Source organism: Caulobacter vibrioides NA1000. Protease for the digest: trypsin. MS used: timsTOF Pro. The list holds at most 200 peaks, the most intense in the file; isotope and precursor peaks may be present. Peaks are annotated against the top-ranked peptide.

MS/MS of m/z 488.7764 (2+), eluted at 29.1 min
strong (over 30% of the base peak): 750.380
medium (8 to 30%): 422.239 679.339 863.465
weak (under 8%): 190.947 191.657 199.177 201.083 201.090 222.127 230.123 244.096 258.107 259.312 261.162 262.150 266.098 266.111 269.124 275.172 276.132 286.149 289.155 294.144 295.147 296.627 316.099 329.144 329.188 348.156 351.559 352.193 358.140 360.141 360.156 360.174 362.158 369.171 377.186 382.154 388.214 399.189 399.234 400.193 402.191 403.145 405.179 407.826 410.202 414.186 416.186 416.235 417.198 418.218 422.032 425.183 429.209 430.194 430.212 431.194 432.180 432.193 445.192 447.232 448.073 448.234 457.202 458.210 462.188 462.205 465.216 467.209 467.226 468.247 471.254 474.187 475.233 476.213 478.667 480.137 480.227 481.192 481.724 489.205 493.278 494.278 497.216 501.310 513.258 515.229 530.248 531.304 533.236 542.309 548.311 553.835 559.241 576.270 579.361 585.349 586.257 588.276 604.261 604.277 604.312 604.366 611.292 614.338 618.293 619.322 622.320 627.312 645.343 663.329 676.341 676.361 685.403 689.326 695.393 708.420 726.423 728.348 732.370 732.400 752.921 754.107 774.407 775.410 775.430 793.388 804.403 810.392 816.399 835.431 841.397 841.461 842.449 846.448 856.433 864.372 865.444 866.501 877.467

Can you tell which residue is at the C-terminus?
Lysine, K.

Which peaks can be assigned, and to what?
275.172 y3, 422.239 y4, 493.278 y5, 622.320 y6, 679.339 y7, 750.380 y8, 863.465 y9, 604.312 y6-H2O, 732.370 y8-H2O, 258.107 internal AGE, 329.144 internal AGEA, 348.156 internal EAF, 405.179 internal GEAF

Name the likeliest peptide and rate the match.
LIAGEAFGAK, probability 0.99
Apparently also in the isolation window: HDFPLPPR [z=2] - 497.216 b4, 579.361 y5, 804.403 b7, 841.461 y7